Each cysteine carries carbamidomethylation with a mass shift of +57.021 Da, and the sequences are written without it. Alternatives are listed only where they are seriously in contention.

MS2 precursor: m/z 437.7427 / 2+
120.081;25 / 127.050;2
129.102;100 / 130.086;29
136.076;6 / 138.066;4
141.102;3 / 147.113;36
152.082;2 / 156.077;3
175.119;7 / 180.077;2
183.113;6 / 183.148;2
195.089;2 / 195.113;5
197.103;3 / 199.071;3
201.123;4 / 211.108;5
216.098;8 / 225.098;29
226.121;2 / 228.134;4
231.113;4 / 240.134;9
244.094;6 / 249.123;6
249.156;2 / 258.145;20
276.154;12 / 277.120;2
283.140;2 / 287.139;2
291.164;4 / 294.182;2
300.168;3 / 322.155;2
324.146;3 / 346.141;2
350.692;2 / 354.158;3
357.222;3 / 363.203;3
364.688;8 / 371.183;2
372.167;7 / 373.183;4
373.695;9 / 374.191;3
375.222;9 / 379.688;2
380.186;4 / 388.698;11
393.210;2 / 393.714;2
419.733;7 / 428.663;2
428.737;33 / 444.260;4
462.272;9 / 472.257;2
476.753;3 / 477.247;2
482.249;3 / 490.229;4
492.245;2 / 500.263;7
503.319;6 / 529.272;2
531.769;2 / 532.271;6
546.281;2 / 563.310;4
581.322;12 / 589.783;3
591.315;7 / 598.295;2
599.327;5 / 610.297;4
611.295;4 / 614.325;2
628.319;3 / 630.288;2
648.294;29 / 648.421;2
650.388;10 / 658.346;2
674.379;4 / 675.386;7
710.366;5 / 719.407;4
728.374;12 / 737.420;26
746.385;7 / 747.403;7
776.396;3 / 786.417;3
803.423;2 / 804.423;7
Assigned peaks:
- imm(F), 120.081
- y1-H2O, 129.102
- y1-NH3, 130.086
- y1, 147.113
- a2, 197.103
- b2, 225.098
- y2-H2O, 258.145
- y2, 276.154
- b5-H2O++, 291.164
- b5++, 300.168
- b3-H2O, 354.158
- int SFK, 363.203
- b6++, 364.688
- b3, 372.167
- y3, 375.222
- precursor-H2O++, 428.737
- int SFKV, 462.272
- b4-H2O, 482.249
- b4, 500.263
- y4, 503.319
- b5-H2O, 581.322
- b5, 599.327
- y5, 650.388
- b6-H2O, 710.366
- y6-H2O, 719.407
- b6, 728.374
- y6, 737.420
Top hit: HSFKVEK - firm
Molecular formula: C40H63N11O11
Calculated mass: 873.4709 Da
Backbone bonds with an ion: 6 of 6
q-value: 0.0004
Neutral mass: 873.471 Da
Peptide ends: one end was not made by the enzyme
Residues whose order the peaks leave open: none

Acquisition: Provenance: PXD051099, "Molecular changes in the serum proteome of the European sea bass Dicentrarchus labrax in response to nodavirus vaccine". The specimen is from Dicentrarchus labrax. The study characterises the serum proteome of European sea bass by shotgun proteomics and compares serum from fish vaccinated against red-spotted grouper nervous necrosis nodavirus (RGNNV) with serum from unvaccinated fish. Sample conditions: material: blood serum. Protease: trypsin. What were the spectra measured on? Orbitrap Exploris 480.